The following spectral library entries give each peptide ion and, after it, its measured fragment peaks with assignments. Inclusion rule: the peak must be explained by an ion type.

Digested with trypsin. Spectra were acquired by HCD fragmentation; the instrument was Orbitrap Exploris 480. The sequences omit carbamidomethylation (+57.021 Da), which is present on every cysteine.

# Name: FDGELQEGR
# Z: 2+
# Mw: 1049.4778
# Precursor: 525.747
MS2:
	101.071 0.044 = Q immonium
	102.055 0.055 = E immonium
	120.081 1.000 = F immonium
	159.076 0.024 = internal-GE-CO
	173.056 0.012 = internal-DG
	175.119 0.048 = y1
	187.072 0.049 = internal-GE
	232.141 0.092 = y2
	235.108 0.212 = a2
	242.150 0.017 = internal-LQ
	258.109 0.011 = internal-QE
	263.103 0.181 = b2
	300.157 0.017 = internal-GEL
	301.667 0.014 = y5++
	302.098 0.050 = internal-DGE
	320.124 0.076 = b3
	361.184 0.089 = y3
	415.184 0.016 = internal-DGEL
	421.173 0.030 = a4
	431.156 0.033 = b4-H2O
	449.166 0.032 = b4
	471.232 0.024 = y4-H2O
	472.213 0.031 = y4-NH3
	489.243 0.197 = y4
	517.239 0.010 = precursor-NH3++
	602.327 0.330 = y5
	731.371 0.077 = y6
	770.380 0.020 = y7-H2O
	771.367 0.019 = y7-NH3
	788.391 0.575 = y7
	885.410 0.037 = y8-H2O
	886.393 0.025 = y8-NH3
	903.418 0.363 = y8
Confidence: confident

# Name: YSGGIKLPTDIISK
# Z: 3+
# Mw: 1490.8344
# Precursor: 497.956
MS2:
	129.103 0.406 = y1-H2O
	130.087 0.027 = y1-NH3
	136.076 1.000 = Y immonium
	143.119 0.029 = internal-GI-CO
	147.113 0.062 = y1
	171.113 0.037 = internal-GI
	173.129 0.050 = internal-IS-CO
	183.149 0.042 = internal-LP-CO
	199.109 0.030 = internal-PT
	201.123 0.051 = internal-IS
	211.145 0.036 = internal-LP
	216.136 0.028 = y2-H2O
	223.108 0.217 = a2
	228.134 0.044 = internal-GGI
	234.145 0.131 = y2
	242.188 0.030 = internal-IK
	251.103 0.083 = b2
	315.169 0.032 = internal-SGGI
	347.231 0.036 = y3
	387.225 0.073 = y7++
	460.317 0.037 = y4
	507.818 0.031 = y9++
	540.307 0.038 = internal-PTDII
	575.337 0.026 = y5
	621.381 0.172 = y12++
	655.888 0.038 = y13-H2O++
	664.897 0.294 = y13++
	676.395 0.036 = y6
	755.440 0.037 = y7-H2O
	773.443 0.254 = y7
	869.485 0.032 = y8-NH3
	886.527 0.091 = y8
	1014.629 0.040 = y9
Confidence: confident